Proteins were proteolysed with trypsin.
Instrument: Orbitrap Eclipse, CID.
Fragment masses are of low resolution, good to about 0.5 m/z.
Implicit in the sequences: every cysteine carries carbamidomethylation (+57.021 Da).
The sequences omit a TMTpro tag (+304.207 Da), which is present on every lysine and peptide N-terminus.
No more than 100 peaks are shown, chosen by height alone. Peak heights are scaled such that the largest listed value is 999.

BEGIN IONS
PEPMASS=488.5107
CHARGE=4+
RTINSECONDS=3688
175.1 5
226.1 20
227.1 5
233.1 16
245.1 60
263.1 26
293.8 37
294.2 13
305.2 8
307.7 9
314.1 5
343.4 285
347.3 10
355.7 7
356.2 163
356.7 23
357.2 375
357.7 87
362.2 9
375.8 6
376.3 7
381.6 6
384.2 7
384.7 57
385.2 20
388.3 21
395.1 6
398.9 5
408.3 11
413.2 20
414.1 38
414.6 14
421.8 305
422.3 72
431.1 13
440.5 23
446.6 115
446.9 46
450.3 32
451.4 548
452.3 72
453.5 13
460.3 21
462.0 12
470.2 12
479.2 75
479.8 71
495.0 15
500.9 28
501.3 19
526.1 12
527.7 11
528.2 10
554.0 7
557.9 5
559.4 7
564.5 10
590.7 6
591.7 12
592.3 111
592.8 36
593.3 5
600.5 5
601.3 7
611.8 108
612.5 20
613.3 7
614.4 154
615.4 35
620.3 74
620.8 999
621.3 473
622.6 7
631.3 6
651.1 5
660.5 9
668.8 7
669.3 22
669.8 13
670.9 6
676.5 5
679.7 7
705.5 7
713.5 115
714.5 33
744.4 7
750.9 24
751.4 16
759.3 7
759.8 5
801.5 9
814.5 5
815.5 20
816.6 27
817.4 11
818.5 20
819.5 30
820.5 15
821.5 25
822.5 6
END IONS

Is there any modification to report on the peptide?
No, there is none to report.

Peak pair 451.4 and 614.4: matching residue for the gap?
A gap of 163.0 fits tyrosine (Y), residue mass 163.1.

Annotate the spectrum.
y1+ +K 451.4
y2+ +Y 614.4
y3++ +P 356.2
b4++ 446.6
b6++ +YE 592.3
b7++ +G 620.8
b8++ +P 669.3
b9++ +Y 750.9
b7-H2O++ 611.8
y1+ isotope 452.3
y2+ isotope 615.4

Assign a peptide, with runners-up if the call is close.
- WRDEYEGPYK (prob. 0.99)